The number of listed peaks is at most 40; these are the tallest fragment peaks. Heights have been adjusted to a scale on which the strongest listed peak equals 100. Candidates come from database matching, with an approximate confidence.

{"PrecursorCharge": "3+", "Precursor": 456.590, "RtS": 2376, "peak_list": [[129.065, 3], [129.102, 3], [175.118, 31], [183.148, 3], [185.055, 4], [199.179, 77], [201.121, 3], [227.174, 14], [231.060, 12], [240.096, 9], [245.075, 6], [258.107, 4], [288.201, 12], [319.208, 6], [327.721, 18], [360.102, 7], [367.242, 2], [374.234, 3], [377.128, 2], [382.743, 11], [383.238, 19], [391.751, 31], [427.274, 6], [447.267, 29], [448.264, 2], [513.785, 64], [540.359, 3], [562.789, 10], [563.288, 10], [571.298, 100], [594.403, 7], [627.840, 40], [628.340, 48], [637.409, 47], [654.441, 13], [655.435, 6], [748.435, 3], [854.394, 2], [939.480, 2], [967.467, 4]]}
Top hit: LLDDEQPLRLR
Posterior probability: 99%
Mods: none
Taxon: Homo sapiens
Measured neutral mass: 1366.748 Da
Peak annotations: 571.298 is y(9) 2+, 199.179 is a(2), 513.785 is y(8) 2+, 628.340 is y(10) 2+ iso1, 637.409 is y(5)-NH3, 627.840 is y(10) 2+, 391.751 is y(6) 2+, 175.118 is y(1), 447.267 is y(7)-H2O 2+, 383.238 is y(6)-NH3 2+, 327.721 is y(5) 2+, 227.174 is b(2), 654.441 is y(5), 231.060 is DD internal, 288.201 is y(2), 563.288 is y(9)-NH3 2+ iso1, 562.789 is y(9)-NH3 2+, 240.096 is EQ-H2O internal, 360.102 is DDE internal, 245.075 is DE internal, 427.274 is y(3)-NH3, 319.208 is y(5)-NH3 2+, 258.107 is EQ internal, 540.359 is y(4)-NH3, 367.242 is PLR internal

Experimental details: Material from Homo sapiens was analysed. Digest: trypsin. The data were collected using HCD fragmentation.